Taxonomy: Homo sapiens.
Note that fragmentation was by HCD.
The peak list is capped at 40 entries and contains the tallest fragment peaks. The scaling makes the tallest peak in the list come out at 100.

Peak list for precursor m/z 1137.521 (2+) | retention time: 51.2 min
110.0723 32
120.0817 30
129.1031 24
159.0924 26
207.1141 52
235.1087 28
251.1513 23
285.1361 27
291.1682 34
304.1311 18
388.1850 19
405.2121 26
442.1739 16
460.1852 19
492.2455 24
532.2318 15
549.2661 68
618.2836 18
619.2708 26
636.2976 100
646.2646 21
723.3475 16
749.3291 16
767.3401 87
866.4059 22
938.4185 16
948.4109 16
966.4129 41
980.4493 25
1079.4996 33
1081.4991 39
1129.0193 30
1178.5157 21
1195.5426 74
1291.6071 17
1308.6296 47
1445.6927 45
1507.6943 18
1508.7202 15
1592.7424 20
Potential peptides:
1. SFSSSWFHLNTNVMSGSNGSK: 99%
Modifications: none; Molecular formula: C98H144N28O33S; Calculated monoisotopic mass: 2273.0171 Da; Order not shown by the fragments: S1-F2, S3-W6, G19-K21
Peak identities:
* 110.0723 = immonium H
* 120.0817 = immonium F
* 129.1031 = y1-H2O
* 159.0924 = immonium W
* 207.1141 = a2
* 235.1087 = b2
* 251.1513 = internal HL
* 285.1361 = internal FH
* 291.1682 = y3
* 304.1311 = b3-H2O
* 388.1850 = y4-NH3
* 405.2121 = y4
* 492.2455 = y5
* 532.2318 = y6-NH3
* 549.2661 = y6
* 618.2836 = y7-H2O
* 619.2708 = y7-NH3
* 636.2976 = y7
* 723.3475 = y14^2
* 749.3291 = y8-H2O
* 767.3401 = y8
* 866.4059 = y9
* 938.4185 = a8
* 948.4109 = b8-H2O
* 966.4129 = b8
* 980.4493 = y10
* 1079.4996 = b9
* 1081.4991 = y11
* 1129.0193 = precursor-NH3^2
* 1178.5157 = y12-NH3
* 1195.5426 = y12
* 1291.6071 = y13-NH3
* 1308.6296 = y13
* 1445.6927 = y14
* 1507.6943 = b13
* 1592.7424 = y15